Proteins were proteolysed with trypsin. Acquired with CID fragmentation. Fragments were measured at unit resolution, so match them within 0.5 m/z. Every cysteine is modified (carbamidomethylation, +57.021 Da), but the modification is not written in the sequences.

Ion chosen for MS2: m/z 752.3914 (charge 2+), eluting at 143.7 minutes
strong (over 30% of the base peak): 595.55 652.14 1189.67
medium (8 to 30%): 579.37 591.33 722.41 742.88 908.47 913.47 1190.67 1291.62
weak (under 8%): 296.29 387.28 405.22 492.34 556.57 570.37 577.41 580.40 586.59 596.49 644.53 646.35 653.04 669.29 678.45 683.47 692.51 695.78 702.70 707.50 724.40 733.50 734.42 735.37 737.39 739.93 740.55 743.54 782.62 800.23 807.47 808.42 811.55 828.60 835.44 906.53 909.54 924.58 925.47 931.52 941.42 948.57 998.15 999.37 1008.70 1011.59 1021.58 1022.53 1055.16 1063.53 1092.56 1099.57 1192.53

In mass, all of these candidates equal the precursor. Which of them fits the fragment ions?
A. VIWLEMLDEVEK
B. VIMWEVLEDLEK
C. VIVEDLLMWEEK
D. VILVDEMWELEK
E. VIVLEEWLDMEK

C fits best.

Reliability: very high, 99%
Annotated peaks:
y3+ 405.22
y4+ 591.33
y5+ 722.41
y6+ 835.44
y7+ 948.57
y8+ 1063.53
y9+ 1192.53
y10+ 1291.62
y10++ 646.35
b6+ 669.29
b8+ 913.47
b9+ 1099.57
y3-H2O+ 387.28
y7-NH3+ 931.52